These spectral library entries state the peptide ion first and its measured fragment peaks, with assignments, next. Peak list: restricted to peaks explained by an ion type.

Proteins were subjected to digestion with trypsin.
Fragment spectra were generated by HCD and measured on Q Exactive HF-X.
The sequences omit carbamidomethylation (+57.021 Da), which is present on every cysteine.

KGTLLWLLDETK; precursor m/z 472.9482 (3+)
1) 102.057/4 "E immonium"
2) 129.104/27 "y1-H2O"
3) 130.088/9 "y1-NH3"
4) 147.115/19 "y1"
5) 159.094/100 "W immonium"
6) 186.127/4 "b2"
7) 187.147/10 "internal TL-CO"
8) 197.130/3 "internal TL-H2O"
9) 199.183/12 "internal LL-CO"
10) 201.126/9 "internal LD-CO"
11) 215.142/6 "internal TL"
12) 217.084/3 "internal DE-CO"
13) 227.179/5 "internal LL"
14) 229.121/10 "internal LD"
15) 230.152/7 "y2-H2O"
16) 245.081/8 "internal DE"
17) 248.164/40 "y2"
18) 287.174/4 "b3"
19) 300.174/6 "internal LW"
20) 303.164/4 "y5²⁺"
21) 342.206/4 "internal LLD"
22) 346.130/5 "internal DET"
23) 350.218/5 "b6²⁺"
24) 358.165/10 "internal LDE"
25) 359.199/17 "y3-H2O"
26) 372.264/4 "a4"
27) 377.208/13 "y3"
28) 382.250/9 "b4-H2O"
29) 385.250/7 "internal GTLL"
30) 400.261/24 "b4"
31) 444.235/4 "y7-NH3²⁺"
32) 459.214/4 "internal LDET"
33) 471.250/4 "internal LLDE"
34) 485.353/14 "a5"
35) 492.237/56 "y4"
36) 495.337/15 "b5-H2O"
37) 513.346/51 "b5"
38) 587.312/4 "y5-H2O"
39) 605.322/94 "y5"
40) 671.436/8 "a6"
41) 681.414/6 "b6-H2O"
42) 682.405/4 "b6-NH3"
43) 699.428/46 "b6"
44) 718.408/44 "y6"
45) 812.515/12 "b7"
46) 904.493/11 "y7"
Est. probability: 0.99

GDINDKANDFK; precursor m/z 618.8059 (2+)
1) 120.083/28 "F immonium"
2) 129.104/58 "y1-H2O"
3) 130.089/16 "y1-NH3"
4) 145.063/5 "a2"
5) 147.115/44 "y1"
6) 173.059/5 "b2"
7) 201.127/14 "internal DI-CO"
8) 228.138/9 "internal IN"
9) 229.122/11 "internal DI"
10) 244.133/16 "internal DK"
11) 258.150/8 "a3"
12) 276.175/9 "y2-H2O"
13) 286.144/12 "b3"
14) 294.186/100 "y2"
15) 409.211/6 "y3"
16) 467.723/9 "y8-NH3²⁺"
17) 476.238/20 "y8²⁺"
18) 515.216/6 "b5"
19) 523.258/12 "y4"
20) 532.778/37 "y9²⁺"
21) 594.296/28 "y5"
22) 609.803/15 "parent-H2O²⁺"
23) 610.294/24 "parent-NH3²⁺"
24) 704.371/9 "y6-H2O"
25) 714.359/6 "b7"
26) 722.394/20 "y6"
27) 837.417/20 "y7"
28) 926.401/6 "b9-NH3"
29) 934.433/15 "y8-NH3"
30) 943.421/40 "b9"
31) 951.465/32 "y8"
Est. probability: 0.99

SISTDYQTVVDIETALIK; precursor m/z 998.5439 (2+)
1) 129.104/28 "y1-H2O"
2) 130.088/16 "y1-NH3"
3) 136.078/26 "Y immonium"
4) 147.115/35 "y1"
5) 173.131/85 "a2"
6) 185.132/21 "internal AL"
7) 201.126/100 "b2"
8) 260.202/19 "y2"
9) 286.108/32 "internal STD-H2O"
10) 288.159/19 "b3"
11) 292.132/18 "internal YQ"
12) 304.118/36 "internal STD"
13) 486.223/24 "b5-H2O"
14) 504.236/23 "b5"
15) 545.374/21 "y5"
16) 649.292/21 "b6-H2O"
17) 674.424/21 "y6"
18) 787.502/17 "y7"
19) 902.526/42 "y8"
20) 1001.604/93 "y9"
21) 1100.666/41 "y10"
22) 1201.721/97 "y11"
23) 1312.745/21 "y12-NH3"
Est. probability: 0.99

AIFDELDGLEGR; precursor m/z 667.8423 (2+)
1) 102.057/3 "E immonium"
2) 120.083/49 "F immonium"
3) 157.136/100 "a2"
4) 175.122/5 "y1"
5) 185.131/47 "b2"
6) 215.142/3 "internal EL-CO"
7) 232.144/18 "y2"
8) 235.111/10 "internal FD-CO"
9) 243.137/4 "internal EL"
10) 245.079/5 "internal DE"
11) 263.106/23 "internal FD"
12) 332.201/4 "b3"
13) 358.167/5 "internal DEL"
14) 361.188/13 "y3"
15) 376.189/2 "internal IFD"
16) 392.151/22 "internal FDE"
17) 447.231/5 "b4"
18) 474.276/4 "y4"
19) 505.238/5 "internal IFDE"
20) 531.296/48 "y5"
21) 548.282/3 "a5"
22) 558.267/3 "b5-H2O"
23) 575.779/4 "y10²⁺"
24) 576.274/8 "b5"
25) 646.324/54 "y6"
26) 759.410/39 "y7"
27) 870.441/5 "y8-H2O"
28) 888.454/31 "y8"
29) 985.474/3 "y9-H2O"
30) 1003.482/49 "y9"
31) 1150.553/66 "y10"
Est. probability: 0.99